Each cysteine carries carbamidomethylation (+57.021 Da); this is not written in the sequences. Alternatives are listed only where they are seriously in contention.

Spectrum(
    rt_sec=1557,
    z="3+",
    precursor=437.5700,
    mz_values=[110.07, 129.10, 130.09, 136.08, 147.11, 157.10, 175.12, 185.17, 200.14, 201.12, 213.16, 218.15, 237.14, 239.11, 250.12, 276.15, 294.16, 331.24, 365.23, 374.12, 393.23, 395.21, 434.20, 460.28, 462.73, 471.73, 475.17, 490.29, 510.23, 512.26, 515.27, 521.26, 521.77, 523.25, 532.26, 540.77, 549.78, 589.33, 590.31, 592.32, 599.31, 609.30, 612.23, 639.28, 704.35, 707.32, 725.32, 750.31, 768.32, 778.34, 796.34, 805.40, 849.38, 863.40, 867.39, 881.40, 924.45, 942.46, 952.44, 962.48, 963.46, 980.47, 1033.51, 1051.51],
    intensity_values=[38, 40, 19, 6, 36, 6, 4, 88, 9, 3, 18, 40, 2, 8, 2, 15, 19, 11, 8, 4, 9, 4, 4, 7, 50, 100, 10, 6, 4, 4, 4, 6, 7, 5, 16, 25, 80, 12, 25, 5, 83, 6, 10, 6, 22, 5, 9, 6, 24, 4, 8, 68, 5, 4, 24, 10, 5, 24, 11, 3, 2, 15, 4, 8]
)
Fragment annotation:
471.73 → y8++
185.17 → a2
599.31 → y11++
549.78 → y10++
805.40 → y7
462.73 → y8-H2O++
218.15 → y2
129.10 → y1-H2O
110.07 → imm(H)
147.11 → y1
590.31 → y11-H2O++
540.77 → y10-H2O++
942.46 → y8
704.35 → y6
294.16 → int GVH
130.09 → y1-NH3
213.16 → b2
980.47 → b9
589.33 → y5
331.24 → y3
475.17 → int TDEE
393.23 → int VGVH
200.14 → y2-H2O
239.11 → int HT
521.77 → y9++ M+1
460.28 → y4
157.10 → int VG
521.26 → y9++
924.45 → y8-H2O
395.21 → int GVHT
512.26 → y9-H2O++
374.12 → int DEE
201.12 → y2-NH3
237.14 → int VH
Rank 1: IVGVHTDEEIAK
Chance of being right: 99%
Other candidates: none close
Calculated mass: 1309.6878 Da
Matched intensity: 80%
Backbone bonds with an ion: 11 of 11
Protein match: Ethanolamine-phosphate cytidylyltransferase (PCYT2, Q99447)
Location: 53-64
Observed mass: 1309.688 Da
Order taken from the database: none

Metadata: Source species: Homo sapiens. Acquired with HCD fragmentation.